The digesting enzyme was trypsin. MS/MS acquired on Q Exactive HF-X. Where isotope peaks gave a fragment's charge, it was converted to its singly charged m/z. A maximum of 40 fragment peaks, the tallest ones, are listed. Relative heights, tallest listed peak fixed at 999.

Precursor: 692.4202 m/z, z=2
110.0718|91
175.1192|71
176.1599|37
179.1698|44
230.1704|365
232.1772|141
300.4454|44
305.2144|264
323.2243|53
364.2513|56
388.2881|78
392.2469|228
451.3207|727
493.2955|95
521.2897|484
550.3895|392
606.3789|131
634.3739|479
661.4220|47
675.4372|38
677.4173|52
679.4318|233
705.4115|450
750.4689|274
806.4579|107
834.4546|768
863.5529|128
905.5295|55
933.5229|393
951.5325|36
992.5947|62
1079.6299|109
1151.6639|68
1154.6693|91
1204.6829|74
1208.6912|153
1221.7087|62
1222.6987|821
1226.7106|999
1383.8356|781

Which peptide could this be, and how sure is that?
#1 (+304.21)-SELAEVK(+304.21): almost certain

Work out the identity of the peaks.
305.2144 (cleaved tag); 364.2513 (a1); 392.2469 (b1); 451.3207 (y1); 493.2955 (a2); 521.2897 (b2); 550.3895 (y2); 606.3789 (a3); 634.3739 (b3); 661.4220 (y3-H2O); 677.4173 (a4); 679.4318 (y3); 705.4115 (b4); 750.4689 (y4); 806.4579 (a5); 834.4546 (b5); 863.5529 (y5); 905.5295 (a6); 933.5229 (b6); 992.5947 (y6); 1383.8356 (prec)

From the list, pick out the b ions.
b1, b2, b3, b4, b5 and b6.

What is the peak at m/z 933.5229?
The ion b6 accounts for m/z 933.5229: the first 6 residues (SELAEV), charge 1+.